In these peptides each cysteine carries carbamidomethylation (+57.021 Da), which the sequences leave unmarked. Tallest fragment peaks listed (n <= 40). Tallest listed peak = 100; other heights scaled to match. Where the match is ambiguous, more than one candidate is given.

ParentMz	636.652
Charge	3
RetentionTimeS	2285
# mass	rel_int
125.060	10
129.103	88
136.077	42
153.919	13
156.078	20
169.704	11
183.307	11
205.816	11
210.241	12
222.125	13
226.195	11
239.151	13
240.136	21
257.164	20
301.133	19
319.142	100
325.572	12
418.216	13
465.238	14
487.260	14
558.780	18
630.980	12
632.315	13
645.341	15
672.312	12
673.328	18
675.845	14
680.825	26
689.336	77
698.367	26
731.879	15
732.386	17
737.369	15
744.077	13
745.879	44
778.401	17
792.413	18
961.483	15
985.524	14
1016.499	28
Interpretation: KQQGYSTVSHFNIVHY, 99%
Formula: C87H126N24O25
Share of listed intensity explained: 58%
Bond coverage: 8 of 15
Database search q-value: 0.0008
Measured neutral mass: 1906.934 Da
Stretches of unproven order: K1-Q2, Q3-V8, H15-Y16
Matched peaks: 136.077 imm(Y); 239.151 b(2)-H2O; 240.136 b(2)-NH3; 257.164 b(2); 301.133 y(2)-H2O; 319.142 y(2); 418.216 y(3); 465.238 y(7)²⁺; 558.780 b(10)²⁺; 630.980 p-NH3³⁺; 632.315 b(11)²⁺; 645.341 y(5); 680.825 b(12)-NH3²⁺; 689.336 b(12)²⁺; 737.369 b(13)-NH3²⁺; 745.879 b(13)²⁺; 792.413 y(6); 961.483 b(9)-H2O; 1016.499 y(8)

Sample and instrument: Proteolysis: trypsin. Fragmentation: HCD; instrument: Orbitrap Exploris 480.